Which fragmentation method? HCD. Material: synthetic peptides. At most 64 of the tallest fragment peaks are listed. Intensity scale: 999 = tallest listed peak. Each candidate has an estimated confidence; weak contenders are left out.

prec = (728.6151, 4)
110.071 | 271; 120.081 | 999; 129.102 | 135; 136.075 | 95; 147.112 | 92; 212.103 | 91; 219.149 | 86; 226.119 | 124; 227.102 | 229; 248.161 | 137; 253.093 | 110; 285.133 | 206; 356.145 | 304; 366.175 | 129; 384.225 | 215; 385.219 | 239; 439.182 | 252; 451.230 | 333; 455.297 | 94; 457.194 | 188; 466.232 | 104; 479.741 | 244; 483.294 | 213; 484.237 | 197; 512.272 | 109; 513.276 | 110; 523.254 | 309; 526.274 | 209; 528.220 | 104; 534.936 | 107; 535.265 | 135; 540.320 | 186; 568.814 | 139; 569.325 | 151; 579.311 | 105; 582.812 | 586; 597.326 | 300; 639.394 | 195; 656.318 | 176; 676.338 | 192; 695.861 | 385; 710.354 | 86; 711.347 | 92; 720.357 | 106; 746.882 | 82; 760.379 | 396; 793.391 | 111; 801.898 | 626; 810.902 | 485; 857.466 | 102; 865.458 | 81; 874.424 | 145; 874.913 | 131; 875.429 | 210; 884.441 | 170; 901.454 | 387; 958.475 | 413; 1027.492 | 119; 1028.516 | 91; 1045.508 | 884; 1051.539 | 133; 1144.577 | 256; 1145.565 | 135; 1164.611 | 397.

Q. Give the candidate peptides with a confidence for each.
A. HFNEKPNLALPEETFVSGPQYQHTK - 99%

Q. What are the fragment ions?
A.
* 147.11 = y1
* 248.16 = y2
* 385.22 = y3
* 513.28 = y4
* 676.34 = y5
* 226.12 = y5^3
* 901.45 = y7
* 451.23 = y7^2
* 958.48 = y8
* 479.74 = y8^2
* 1045.51 = y9
* 523.25 = y9^2
* 1144.58 = y10
* 874.42 = y15^2
* 720.36 = y19^3
* 285.13 = b2
* 528.22 = b4
* 656.32 = b5
* 1051.54 = b9
* 526.27 = b9^2
* 1164.61 = b10
* 582.81 = b10^2
* 695.86 = b12^2
* 760.38 = b13^2
* 810.90 = b14^2
* 884.44 = b15^2
* 129.10 = y1-18
* 1027.49 = y9-18
* 801.90 = b14-18^2
* 875.43 = b15-18^2
* 212.10 = internal-PN
* 227.10 = internal-PE
* 356.15 = internal-PEE
* 457.19 = internal-PEET
* 110.07 = H immonium
* 120.08 = F immonium
* 136.08 = Y immonium

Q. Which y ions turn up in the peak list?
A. y1, y2, y3, y4, y5, y7, y8, y9, y10, y15 and y19.